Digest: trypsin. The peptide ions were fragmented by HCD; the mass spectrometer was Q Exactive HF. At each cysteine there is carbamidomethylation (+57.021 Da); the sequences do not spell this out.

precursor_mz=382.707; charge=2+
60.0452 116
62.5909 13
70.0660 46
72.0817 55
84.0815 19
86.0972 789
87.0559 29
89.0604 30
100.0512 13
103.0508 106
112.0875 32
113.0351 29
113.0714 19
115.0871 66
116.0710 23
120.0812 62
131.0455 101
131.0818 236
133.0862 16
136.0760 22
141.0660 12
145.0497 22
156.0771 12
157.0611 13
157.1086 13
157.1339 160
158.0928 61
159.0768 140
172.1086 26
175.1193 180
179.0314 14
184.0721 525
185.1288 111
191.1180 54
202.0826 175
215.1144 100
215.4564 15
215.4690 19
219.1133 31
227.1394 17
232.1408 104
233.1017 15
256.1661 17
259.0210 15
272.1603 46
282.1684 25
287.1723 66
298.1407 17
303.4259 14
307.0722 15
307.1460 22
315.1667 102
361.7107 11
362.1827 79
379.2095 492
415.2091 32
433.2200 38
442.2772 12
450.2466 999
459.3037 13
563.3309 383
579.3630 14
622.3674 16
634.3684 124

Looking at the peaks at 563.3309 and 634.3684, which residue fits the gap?
Measured gap 71.0375 versus residue mass 71.0371: a match to alanine (A).

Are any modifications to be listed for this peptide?
Yes, modified as follows: carbamylation on the N-terminus.

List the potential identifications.
(+43.01)-SALAFGR
Match probability: 90%

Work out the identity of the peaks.
imm(S) (60.0452) | imm(L/I) (86.0972) | a1 (103.0508) | imm(R-17) (112.0875) | imm(F) (120.0812) | b1 (131.0455) | y1-18 (157.1086) | AL-28 internal (157.1339) | y1-17 (158.0928) | y1 (175.1193) | b2-18 (184.0721) | AL internal (185.1288) | AF-28 internal (191.1180) | b2 (202.0826) | y2-17 (215.1144) | AF internal (219.1133) | y2 (232.1408) | ALA internal (256.1661) | y5^2+ (282.1684) | a3 (287.1723) | b3 (315.1667) | y3-17 (362.1827) | y3 (379.2095) | y4-17 (433.2200) | y4 (450.2466) | y5 (563.3309) | y6 (634.3684)

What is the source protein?
Putative Efflux transporter, membrane fusion protein (NITINOP_0488, A0A0S4KQK5), residues 254 to 260.